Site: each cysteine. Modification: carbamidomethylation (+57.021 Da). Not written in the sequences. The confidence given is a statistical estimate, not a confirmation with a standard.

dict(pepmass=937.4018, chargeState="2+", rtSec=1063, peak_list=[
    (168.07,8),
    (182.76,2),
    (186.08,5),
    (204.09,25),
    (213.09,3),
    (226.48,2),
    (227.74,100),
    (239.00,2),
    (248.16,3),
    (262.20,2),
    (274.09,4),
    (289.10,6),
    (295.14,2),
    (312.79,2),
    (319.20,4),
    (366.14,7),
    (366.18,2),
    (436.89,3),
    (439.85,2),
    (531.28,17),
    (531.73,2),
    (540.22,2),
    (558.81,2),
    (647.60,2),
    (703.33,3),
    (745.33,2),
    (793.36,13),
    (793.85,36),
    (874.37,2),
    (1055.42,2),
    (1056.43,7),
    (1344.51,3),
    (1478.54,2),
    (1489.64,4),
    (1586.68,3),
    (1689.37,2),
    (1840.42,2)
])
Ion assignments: {"y2": 248.16, "b3": 289.10, "y3": 319.20, "y5": 531.28, "b6": 540.22, "y7": 703.33, "y17^2": 793.36}
Best match: AGCPPGNSTAGSNGDPDATK (fairly high, 90%)
Modified residues: only the fixed ones | Calculated mass: 1872.7908 Da

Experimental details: enzyme=trypsin. Fragmentation type: HCD.